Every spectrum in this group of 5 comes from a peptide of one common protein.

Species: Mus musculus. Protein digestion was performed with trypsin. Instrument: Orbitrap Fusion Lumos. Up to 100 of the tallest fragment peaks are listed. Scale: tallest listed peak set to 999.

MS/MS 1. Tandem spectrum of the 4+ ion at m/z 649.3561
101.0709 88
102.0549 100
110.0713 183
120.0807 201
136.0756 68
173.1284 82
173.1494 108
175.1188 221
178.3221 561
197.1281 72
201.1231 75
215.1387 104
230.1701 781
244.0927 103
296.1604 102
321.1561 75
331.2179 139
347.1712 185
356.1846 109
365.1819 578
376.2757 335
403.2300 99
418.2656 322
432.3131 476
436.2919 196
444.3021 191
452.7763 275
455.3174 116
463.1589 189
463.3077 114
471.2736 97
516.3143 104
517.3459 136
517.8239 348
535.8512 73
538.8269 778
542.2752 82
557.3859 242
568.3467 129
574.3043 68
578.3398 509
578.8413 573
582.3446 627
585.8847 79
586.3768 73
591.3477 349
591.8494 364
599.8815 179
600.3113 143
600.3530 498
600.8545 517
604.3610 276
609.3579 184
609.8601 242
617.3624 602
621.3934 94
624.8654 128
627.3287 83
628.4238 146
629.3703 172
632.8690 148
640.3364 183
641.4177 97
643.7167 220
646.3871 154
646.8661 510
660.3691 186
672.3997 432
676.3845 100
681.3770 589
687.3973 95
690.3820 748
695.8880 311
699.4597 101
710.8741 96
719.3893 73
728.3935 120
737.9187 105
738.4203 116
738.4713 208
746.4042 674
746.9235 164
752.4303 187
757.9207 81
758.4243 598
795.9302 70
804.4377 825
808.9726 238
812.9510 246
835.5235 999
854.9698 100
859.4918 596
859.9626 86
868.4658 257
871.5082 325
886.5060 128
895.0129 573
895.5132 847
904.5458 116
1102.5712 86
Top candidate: [TMT6plex]-VK[TMT6plex]NAYEESLDQLETLK[Succinyl]R (90%)
Interpreted peaks:
| m/z | ion |
|---|---|
| 101.0709 | imm Q |
| 102.0549 | imm E |
| 136.0756 | imm Y |
| 175.1188 | y_1 |
| 230.1701 | tag ion |
| 403.2300 | y_2 |
| 436.2919 | b_4 2+ |
| 516.3143 | y_3 |
| 517.8239 | b_5 2+ |
| 582.3446 | b_6 2+ |
| 617.3624 | y_4 |
| 646.8661 | b_7 2+ |
| 681.3770 | b_8-H2O 2+ |
| 690.3820 | b_8 2+ |
| 728.3935 | y_5-H2O |
| 737.9187 | b_9-H2O 2+ |
| 738.4203 | b_9-H2O 2+ isotope |
| 746.4042 | y_5 |
| 746.9235 | b_9 2+ |
| 795.9302 | b_10-NH3 2+ |
| 804.4377 | b_10 2+ |
| 859.4918 | y_6 |
| 868.4658 | b_11 2+ |
| 1102.5712 | y_8 |

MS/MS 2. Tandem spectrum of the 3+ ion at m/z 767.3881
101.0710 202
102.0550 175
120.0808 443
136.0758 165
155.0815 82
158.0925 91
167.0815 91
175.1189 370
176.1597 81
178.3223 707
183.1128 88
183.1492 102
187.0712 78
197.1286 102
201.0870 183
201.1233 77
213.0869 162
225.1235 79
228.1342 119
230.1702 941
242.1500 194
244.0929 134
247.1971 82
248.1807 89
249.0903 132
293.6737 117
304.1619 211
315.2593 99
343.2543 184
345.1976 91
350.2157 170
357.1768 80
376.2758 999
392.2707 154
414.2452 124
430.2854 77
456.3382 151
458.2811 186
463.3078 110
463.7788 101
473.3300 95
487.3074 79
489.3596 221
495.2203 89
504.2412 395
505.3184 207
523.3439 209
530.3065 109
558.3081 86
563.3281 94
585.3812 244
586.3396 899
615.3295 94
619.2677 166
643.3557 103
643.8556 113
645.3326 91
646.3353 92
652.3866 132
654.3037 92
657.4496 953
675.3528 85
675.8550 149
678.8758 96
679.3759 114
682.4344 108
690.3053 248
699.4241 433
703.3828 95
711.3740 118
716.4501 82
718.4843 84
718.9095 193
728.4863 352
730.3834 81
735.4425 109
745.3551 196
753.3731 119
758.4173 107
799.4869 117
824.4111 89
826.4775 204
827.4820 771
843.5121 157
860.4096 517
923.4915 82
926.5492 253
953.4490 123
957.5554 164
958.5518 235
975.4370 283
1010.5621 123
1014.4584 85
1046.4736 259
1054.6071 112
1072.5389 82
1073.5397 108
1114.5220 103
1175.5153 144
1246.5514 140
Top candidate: [TMT6plex]-DLQLQVQAEADGLADAEER (99%)
Interpreted peaks:
| m/z | ion |
|---|---|
| 101.0710 | imm Q |
| 102.0550 | imm E |
| 158.0925 | y_1-NH3 |
| 175.1189 | y_1 |
| 230.1702 | tag ion |
| 242.1500 | internal-GLA |
| 244.0929 | internal-ADG |
| 304.1619 | y_2 |
| 345.1976 | b_1 |
| 357.1768 | internal-ADGL |
| 430.2854 | a_2 |
| 458.2811 | b_2 |
| 504.2412 | y_4 |
| 586.3396 | b_3 |
| 619.2677 | y_5 |
| 690.3053 | y_6 |
| 699.4241 | b_4 |
| 799.4869 | a_5 |
| 827.4820 | b_5 |
| 860.4096 | y_8 |
| 926.5492 | b_6 |
| 975.4370 | y_9 |
| 1046.4736 | y_10 |
| 1054.6071 | b_7 |
| 1175.5153 | y_11 |
| 1246.5514 | y_12 |

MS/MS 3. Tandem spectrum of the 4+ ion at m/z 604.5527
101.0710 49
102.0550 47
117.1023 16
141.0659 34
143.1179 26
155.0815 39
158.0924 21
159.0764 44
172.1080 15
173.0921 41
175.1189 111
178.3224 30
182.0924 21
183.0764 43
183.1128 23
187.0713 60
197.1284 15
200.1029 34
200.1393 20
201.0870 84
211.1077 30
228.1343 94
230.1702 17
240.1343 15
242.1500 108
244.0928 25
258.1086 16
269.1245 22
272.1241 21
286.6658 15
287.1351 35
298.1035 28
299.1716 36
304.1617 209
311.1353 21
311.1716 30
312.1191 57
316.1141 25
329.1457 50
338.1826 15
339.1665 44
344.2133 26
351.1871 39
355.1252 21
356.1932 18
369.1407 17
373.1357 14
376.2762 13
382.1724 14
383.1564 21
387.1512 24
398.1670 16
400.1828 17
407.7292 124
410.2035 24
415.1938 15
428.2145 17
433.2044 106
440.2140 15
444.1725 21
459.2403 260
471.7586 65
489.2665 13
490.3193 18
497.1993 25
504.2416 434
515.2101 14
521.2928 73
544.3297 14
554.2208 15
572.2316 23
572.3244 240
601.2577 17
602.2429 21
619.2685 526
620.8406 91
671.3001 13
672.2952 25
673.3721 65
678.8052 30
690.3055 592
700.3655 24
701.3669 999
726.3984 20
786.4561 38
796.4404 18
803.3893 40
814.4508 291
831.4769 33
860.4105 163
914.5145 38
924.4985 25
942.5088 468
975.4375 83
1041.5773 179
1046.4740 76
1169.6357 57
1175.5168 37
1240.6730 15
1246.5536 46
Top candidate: [TMT6plex]-NDLQ[Deamidated]LQVQAEADGLADAEER (99%)
Interpreted peaks:
| m/z | ion |
|---|---|
| 101.0710 | imm Q |
| 102.0550 | imm E |
| 158.0924 | y_1-NH3 |
| 159.0764 | internal-AD-CO |
| 172.1080 | internal-QA-CO |
| 173.0921 | internal-AE-CO |
| 175.1189 | y_1 |
| 183.0764 | internal-AE-H2O |
| 187.0713 | internal-AD |
| 200.1029 | internal-QA |
| 200.1393 | internal-QV-CO |
| 201.0870 | internal-AE |
| 228.1343 | internal-QV |
| 230.1702 | tag ion |
| 242.1500 | internal-LQ |
| 244.0928 | internal-ADG |
| 258.1086 | internal-ADA |
| 272.1241 | internal-AEA |
| 287.1351 | y_2-NH3 |
| 298.1035 | internal-EAD-H2O |
| 299.1716 | internal-VQA |
| 304.1617 | y_2 |
| 311.1353 | internal-QAE-H2O |
| 316.1141 | internal-EAD |
| 329.1457 | internal-QAE |
| 344.2133 | b_1 |
| 356.1932 | internal-QVQ |
| 373.1357 | internal-EADG |
| 387.1512 | internal-AEAD |
| 400.1828 | internal-QAEA |
| 415.1938 | y_3-H2O |
| 428.2145 | internal-VQAE |
| 433.2044 | y_3 |
| 459.2403 | b_2 |
| 504.2416 | y_4 |
| 544.3297 | a_3 |
| 572.3244 | b_3 |
| 601.2577 | y_5-H2O |
| 602.2429 | y_5-NH3 |
| 619.2685 | y_5 |
| 672.2952 | y_6-H2O |
| 673.3721 | a_4 |
| 678.8052 | y_13-H2O 2+ |
| 690.3055 | y_6 |
| 701.3669 | b_4 |
| 786.4561 | a_5 |
| 796.4404 | b_5-H2O |
| 803.3893 | y_7 |
| 814.4508 | b_5 |
| 860.4105 | y_8 |
| 914.5145 | a_6 |
| 924.4985 | b_6-H2O |
| 942.5088 | b_6 |
| 975.4375 | y_9 |
| 1041.5773 | b_7 |
| 1046.4740 | y_10 |
| 1169.6357 | b_8 |
| 1175.5168 | y_11 |
| 1240.6730 | b_9 |
| 1246.5536 | y_12 |

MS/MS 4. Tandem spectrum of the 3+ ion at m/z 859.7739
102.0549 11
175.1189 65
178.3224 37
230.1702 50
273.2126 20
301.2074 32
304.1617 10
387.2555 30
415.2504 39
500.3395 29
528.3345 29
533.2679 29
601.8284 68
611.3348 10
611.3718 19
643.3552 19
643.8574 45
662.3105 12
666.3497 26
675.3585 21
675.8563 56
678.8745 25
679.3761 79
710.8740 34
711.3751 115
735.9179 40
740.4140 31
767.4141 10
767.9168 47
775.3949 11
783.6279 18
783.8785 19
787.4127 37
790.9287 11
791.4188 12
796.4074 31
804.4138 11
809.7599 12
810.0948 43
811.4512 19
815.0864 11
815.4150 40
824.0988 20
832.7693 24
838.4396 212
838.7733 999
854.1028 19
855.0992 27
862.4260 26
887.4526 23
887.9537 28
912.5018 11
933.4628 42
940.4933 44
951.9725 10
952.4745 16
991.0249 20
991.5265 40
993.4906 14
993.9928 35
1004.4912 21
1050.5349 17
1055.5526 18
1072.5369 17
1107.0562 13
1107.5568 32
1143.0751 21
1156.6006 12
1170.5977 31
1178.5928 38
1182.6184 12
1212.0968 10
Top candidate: [TMT6plex]-ANLM[Oxidation]Q[Deamidated]AEIEELRASLEQTER (99%)
Interpreted peaks:
| m/z | ion |
|---|---|
| 102.0549 | imm E |
| 175.1189 | y_1 |
| 230.1702 | tag ion |
| 273.2126 | a_1 |
| 301.2074 | b_1 |
| 304.1617 | y_2 |
| 387.2555 | a_2 |
| 415.2504 | b_2 |
| 500.3395 | a_3 |
| 528.3345 | b_3 |
| 533.2679 | y_4 |
| 601.8284 | y_10 2+ |
| 611.3718 | b_4-CH4SO |
| 662.3105 | y_5 |
| 666.3497 | y_11 2+ |
| 740.4140 | b_5-CH4SO |
| 775.3949 | y_6 |
| 787.4127 | y_13 2+ |
| 804.4138 | b_5 |
| 811.4512 | b_6-CH4SO |
| 838.4396 | p-CH4SO 3+ |
| 854.1028 | p-NH3 3+ |
| 862.4260 | y_7 |
| 887.4526 | y_15 2+ |
| 887.9537 | y_15 2+ isotope |
| 933.4628 | y_8 |
| 940.4933 | b_7-CH4SO |
| 951.9725 | y_16 2+ |
| 952.4745 | y_16 2+ isotope |
| 1004.4912 | b_7 |
| 1072.5369 | y_9-NH3 |
| 1182.6184 | b_9-CH4SO |

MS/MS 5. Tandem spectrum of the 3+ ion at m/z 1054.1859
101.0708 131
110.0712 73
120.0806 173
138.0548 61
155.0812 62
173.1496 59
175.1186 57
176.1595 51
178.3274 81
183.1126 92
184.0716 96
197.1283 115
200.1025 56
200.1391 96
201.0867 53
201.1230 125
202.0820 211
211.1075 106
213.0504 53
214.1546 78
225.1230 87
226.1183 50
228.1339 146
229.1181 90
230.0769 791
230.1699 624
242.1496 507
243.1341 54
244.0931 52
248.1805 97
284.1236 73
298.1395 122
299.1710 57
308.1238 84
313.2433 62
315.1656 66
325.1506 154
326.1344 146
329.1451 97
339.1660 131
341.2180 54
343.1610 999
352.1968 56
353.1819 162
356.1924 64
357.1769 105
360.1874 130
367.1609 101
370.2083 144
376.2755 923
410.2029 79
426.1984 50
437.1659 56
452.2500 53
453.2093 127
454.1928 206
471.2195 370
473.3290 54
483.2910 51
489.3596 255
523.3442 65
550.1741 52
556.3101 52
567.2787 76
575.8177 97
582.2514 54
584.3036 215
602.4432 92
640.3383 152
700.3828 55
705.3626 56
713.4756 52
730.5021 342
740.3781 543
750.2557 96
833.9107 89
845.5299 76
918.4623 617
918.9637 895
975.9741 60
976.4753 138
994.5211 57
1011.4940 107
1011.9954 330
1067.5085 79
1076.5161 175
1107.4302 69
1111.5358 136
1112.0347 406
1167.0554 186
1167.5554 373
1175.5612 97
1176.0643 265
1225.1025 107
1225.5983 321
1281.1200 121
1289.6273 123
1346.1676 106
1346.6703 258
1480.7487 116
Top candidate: NDLQLQVQAEADGLADAEERC[Methylthio]DQLIK[TMT6plex] (99%)
Interpreted peaks:
| m/z | ion |
|---|---|
| 101.0708 | imm Q |
| 200.1025 | internal-QA |
| 200.1391 | internal-QV-CO |
| 201.0867 | internal-AE |
| 201.1230 | internal-DL-CO |
| 202.0820 | a_2 |
| 213.0504 | b_2-NH3 |
| 214.1546 | internal-LQ-CO |
| 228.1339 | internal-QV |
| 229.1181 | internal-DL |
| 230.0769 | b_2 |
| 230.1699 | tag ion |
| 242.1496 | internal-LQ |
| 244.0931 | internal-DQ |
| 299.1710 | internal-VQA |
| 315.1656 | a_3 |
| 325.1506 | b_3-H2O |
| 326.1344 | b_3-NH3 |
| 329.1451 | internal-QAE |
| 341.2180 | internal-LQV |
| 343.1610 | b_3 |
| 356.1924 | internal-QVQ |
| 357.1769 | internal-DLQ |
| 370.2083 | internal-QLQ |
| 376.2755 | y_1 |
| 453.2093 | b_4-H2O |
| 454.1928 | b_4-NH3 |
| 471.2195 | b_4 |
| 483.2910 | internal-LQLQ |
| 489.3596 | y_2 |
| 550.1741 | internal-ERC[Methylthio]D |
| 556.3101 | a_5 |
| 567.2787 | b_5-NH3 |
| 575.8177 | y_7 2+ |
| 584.3036 | b_5 |
| 602.4432 | y_3 |
| 640.3383 | y_8 2+ |
| 713.4756 | y_4-NH3 |
| 730.5021 | y_4 |
| 740.3781 | y_10 2+ |
| 845.5299 | y_5 |
| 918.4623 | y_14 2+ |
| 918.9637 | y_14 2+ isotope |
| 975.9741 | y_15 2+ |
| 976.4753 | y_15 2+ isotope |
| 994.5211 | y_6 |
| 1011.4940 | y_16 2+ |
| 1067.5085 | y_17-NH3 2+ |
| 1111.5358 | y_18 2+ |
| 1167.0554 | y_19-NH3 2+ |
| 1167.5554 | y_19-NH3 2+ isotope |
| 1175.5612 | y_19 2+ |
| 1176.0643 | y_19 2+ isotope |
| 1225.1025 | y_20 2+ |

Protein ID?
Myosin-4 (Myh4, Q5SX39).